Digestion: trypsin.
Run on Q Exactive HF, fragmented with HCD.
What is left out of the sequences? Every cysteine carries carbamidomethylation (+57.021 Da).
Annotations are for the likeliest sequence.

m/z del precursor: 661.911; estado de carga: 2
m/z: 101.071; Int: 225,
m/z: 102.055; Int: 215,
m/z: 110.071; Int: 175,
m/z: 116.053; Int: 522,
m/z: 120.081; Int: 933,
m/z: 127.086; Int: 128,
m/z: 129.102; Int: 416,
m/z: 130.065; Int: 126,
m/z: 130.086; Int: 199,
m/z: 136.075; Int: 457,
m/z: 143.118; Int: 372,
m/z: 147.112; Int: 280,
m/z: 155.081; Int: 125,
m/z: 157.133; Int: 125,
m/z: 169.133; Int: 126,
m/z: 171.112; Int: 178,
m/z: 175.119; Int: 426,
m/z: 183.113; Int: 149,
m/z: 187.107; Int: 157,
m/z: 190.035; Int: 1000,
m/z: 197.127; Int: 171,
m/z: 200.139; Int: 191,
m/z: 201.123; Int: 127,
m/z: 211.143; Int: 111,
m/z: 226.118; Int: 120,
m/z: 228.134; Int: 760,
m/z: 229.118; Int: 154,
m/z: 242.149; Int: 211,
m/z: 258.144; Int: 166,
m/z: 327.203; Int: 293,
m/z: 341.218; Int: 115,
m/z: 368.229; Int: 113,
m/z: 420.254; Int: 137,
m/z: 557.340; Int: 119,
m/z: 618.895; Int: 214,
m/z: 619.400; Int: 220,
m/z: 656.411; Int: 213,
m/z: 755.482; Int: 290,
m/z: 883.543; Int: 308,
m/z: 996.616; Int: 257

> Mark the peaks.
mz,ion
175.119,y1
557.340,y5
656.411,y6
755.482,y7
883.543,y8
996.616,y9
228.134,b2
327.203,b3
368.229,y3-NH3
200.139,a2
341.218,internal VLQ
101.071,immonium Q

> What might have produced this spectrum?
LNVLQVVTAPLR
Certainty: very strong

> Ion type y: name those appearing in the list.
y1, y5, y6, y7, y8 and y9.

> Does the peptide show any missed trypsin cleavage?
None were missed.